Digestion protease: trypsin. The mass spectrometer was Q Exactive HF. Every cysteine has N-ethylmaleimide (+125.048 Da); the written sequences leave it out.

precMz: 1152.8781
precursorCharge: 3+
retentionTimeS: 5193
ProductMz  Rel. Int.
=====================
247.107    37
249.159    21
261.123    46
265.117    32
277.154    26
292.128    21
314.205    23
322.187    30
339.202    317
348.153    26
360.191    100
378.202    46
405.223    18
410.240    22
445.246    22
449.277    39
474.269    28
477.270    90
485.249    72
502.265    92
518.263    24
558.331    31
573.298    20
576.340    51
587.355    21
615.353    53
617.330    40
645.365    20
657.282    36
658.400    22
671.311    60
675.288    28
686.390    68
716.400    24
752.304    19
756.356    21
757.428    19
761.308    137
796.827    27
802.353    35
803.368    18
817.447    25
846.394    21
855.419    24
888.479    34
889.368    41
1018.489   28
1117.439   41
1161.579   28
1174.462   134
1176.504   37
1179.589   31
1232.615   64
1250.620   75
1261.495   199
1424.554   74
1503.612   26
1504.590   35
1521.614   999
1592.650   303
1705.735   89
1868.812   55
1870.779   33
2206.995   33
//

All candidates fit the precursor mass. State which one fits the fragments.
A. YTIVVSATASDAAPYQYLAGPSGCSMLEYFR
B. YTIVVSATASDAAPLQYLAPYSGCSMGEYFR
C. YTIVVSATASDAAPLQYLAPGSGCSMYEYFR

B
Matching the b and y ions to the spectrum gives 9 for A, 21 for B and 16 for C.

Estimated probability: 99%
Assignments:
y2 322.187
y3 485.249
y5 671.311
y6 802.353
y8 1117.439
y9 1174.462
y10 1261.495
y11 1424.554
y12 1521.614
y12++ 761.308
y13 1592.650
y13++ 796.827
y14 1705.735
y15 1868.812
y18 2206.995
b2 265.117
b3 378.202
b4 477.270
b5 576.340
b12 1179.589
b13 1250.620
y12-H2O 1503.612
y12-NH3 1504.590
y12-H2O++ 752.304
b2-H2O 247.107
b3-H2O 360.191
b5-H2O 558.331
b6-H2O 645.365
b7-H2O 716.400
b8-H2O 817.447
b9-H2O 888.479
b12-H2O 1161.579
b13-H2O 1232.615
a4 449.277
int(YL-CO) 249.159
int(PY) 261.123
int(YL) 277.154
int(QY) 292.128
int(TIV) 314.205
int(PLQ) 339.202
int(PYS) 348.153
int(APLQ) 410.240
int(YLAP) 445.246
int(PLQY) 502.265
int(PLQYL) 615.353
int(PLQYLA) 686.390